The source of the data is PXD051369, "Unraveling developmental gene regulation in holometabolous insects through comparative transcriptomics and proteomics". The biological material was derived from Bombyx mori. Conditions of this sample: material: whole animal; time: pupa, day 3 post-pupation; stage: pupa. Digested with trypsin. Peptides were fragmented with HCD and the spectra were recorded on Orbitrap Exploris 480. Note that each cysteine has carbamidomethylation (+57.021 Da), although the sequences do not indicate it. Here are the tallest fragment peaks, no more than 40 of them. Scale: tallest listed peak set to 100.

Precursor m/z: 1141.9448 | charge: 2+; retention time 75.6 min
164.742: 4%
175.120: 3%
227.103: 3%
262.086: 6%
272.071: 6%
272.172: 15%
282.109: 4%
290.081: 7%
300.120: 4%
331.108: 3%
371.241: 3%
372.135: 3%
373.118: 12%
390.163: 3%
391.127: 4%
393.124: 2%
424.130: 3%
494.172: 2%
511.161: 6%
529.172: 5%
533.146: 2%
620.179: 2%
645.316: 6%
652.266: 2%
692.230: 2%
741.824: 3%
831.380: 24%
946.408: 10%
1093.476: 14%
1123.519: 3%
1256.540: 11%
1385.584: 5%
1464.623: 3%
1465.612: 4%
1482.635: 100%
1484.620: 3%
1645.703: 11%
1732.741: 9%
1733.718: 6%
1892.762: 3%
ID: ECTCSYPEYFDGENCVPR
Chance of being right: 99%
PTMs: only the fixed ones; Calculated monoisotopic mass: 2281.8715 Da; Intensity explained: 84%; Cleavages seen: 14 of 17; Protein's organism: Bombyx mori; Observed mass: 2281.875 Da
Ion assignments:
| m/z | ion |
|---|---|
| 1482.635 | y12 |
| 831.380 | y7 |
| 272.172 | y2 |
| 1093.476 | y9 |
| 373.118 | b3-H2O |
| 1256.540 | y10 |
| 1645.703 | y13 |
| 946.408 | y8 |
| 1732.741 | y14 |
| 290.081 | b2 |
| 645.316 | y5 |
| 262.086 | a2 |
| 272.071 | b2-H2O |
| 1385.584 | y11 |
| 1465.612 | y12-NH3 |
| 391.127 | b3 |
| 1892.762 | y15 |
| 175.120 | y1 |
| 227.103 | int. PE |
| 741.824 | y12^2+ |
| 1464.623 | y12-H2O |
| 371.241 | y3 |
| 533.146 | b4-H2O |
| 620.179 | b5-H2O |
| 652.266 | int. PEYFD |